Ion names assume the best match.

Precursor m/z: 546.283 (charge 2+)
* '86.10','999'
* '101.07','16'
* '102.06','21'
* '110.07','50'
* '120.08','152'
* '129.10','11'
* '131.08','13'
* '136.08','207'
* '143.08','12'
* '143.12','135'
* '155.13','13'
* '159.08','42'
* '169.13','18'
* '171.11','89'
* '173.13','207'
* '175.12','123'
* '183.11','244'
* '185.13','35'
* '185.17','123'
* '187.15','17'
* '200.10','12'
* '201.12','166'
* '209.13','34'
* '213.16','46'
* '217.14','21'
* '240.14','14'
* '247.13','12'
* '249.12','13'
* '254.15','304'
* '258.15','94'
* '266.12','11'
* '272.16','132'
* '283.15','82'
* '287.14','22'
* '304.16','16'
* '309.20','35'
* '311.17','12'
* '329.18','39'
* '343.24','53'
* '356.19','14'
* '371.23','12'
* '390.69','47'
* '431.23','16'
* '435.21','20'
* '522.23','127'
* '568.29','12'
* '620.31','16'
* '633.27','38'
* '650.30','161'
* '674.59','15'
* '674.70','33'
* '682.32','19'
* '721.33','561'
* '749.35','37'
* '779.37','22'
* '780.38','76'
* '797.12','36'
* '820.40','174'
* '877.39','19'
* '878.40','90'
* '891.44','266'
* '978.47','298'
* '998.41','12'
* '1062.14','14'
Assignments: 175.12 y1; 304.16 y2; 435.21 y3; 522.23 y4; 650.30 y5; 721.33 y6; 820.40 y7; 891.44 y8; 978.47 y9; 201.12 b2; 272.16 b3; 371.23 b4; 287.14 y2-NH3; 633.27 y5-NH3; 183.11 b2-H2O; 254.15 b3-H2O; 173.13 a2; 343.24 a4; 131.08 internal-SA-CO; 143.12 internal-AV-CO; 159.08 internal-SA; 171.11 internal-AV; 200.10 internal-AQ; 240.14 internal-SAV-H2O; 258.15 internal-SAV; 329.18 internal-SAVA; 86.10 Imm-L/I; 101.07 Imm-Q; 102.06 Imm-E
Candidate sequences:
1. ISAVAQSMER	99%
Modified residues: none
Formula: C44H78N14O16S
Theoretical neutral mass: 1090.5441 Da
Share of listed intensity explained: 76%
Cleavages seen: 9 of 9
Source protein: HEAT repeat-containing protein 1 (HEATR1, Q9H583)
Location: 1558-1567
Neutral mass: 1090.551 Da

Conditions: Sampled organism(s): Homo sapiens. Experimental condition: material: cultured cells; fraction: HILIC fraction 08. The data were collected using HCD fragmentation.